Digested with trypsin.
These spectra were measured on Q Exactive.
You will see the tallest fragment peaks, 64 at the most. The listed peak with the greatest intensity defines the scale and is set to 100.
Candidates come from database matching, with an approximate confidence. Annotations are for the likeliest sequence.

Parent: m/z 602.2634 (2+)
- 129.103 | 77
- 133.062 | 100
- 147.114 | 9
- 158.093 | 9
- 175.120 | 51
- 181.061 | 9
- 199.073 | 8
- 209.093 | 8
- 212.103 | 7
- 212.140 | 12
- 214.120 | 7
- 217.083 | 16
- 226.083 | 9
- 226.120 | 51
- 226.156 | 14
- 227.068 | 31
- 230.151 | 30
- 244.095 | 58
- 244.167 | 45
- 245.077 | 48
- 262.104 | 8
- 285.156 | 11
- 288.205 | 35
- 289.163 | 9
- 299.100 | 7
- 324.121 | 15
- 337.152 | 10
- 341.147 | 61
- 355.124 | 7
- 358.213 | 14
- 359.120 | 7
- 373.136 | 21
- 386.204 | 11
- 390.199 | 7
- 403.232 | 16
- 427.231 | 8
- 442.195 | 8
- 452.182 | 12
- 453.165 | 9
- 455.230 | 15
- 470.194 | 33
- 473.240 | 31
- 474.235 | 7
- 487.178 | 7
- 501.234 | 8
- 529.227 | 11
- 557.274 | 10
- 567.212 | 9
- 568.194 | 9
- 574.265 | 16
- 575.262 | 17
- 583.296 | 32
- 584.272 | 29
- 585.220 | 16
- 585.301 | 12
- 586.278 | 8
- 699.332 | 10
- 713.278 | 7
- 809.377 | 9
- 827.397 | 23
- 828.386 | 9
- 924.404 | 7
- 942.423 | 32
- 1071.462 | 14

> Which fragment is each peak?
133.062 -> y_1; 262.104 -> y_2; 230.151 -> b_2; 358.213 -> b_4; 473.240 -> b_5; 699.332 -> b_7; 827.397 -> b_8; 942.423 -> b_9; 1071.462 -> b_10; 244.095 -> y_2-H2O; 245.077 -> y_2-NH3; 359.120 -> y_3-H2O; 487.178 -> y_4-H2O; 585.220 -> y_5-NH3; 713.278 -> y_6-H2O; 212.140 -> b_2-H2O; 455.230 -> b_5-H2O; 584.272 -> b_6-H2O; 809.377 -> b_8-H2O; 924.404 -> b_9-H2O; 341.147 -> PQD internal; 373.136 -> QDE internal; 470.194 -> DEPQ internal

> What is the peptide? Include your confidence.
TKGADEPQDEN (very strong)

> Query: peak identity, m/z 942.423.
m/z 942.423 corresponds to b_9, i.e. the first 9 residues (TKGADEPQD), charge 1+.

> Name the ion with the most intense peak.
For m/z 133.062, the assignment is y_1: the last residue (N), charge 1+.

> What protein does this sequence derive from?
14-3-3-like protein GF14 epsilon (GRF10, P48347), residues 244 to 254 (shared; other genes: 1).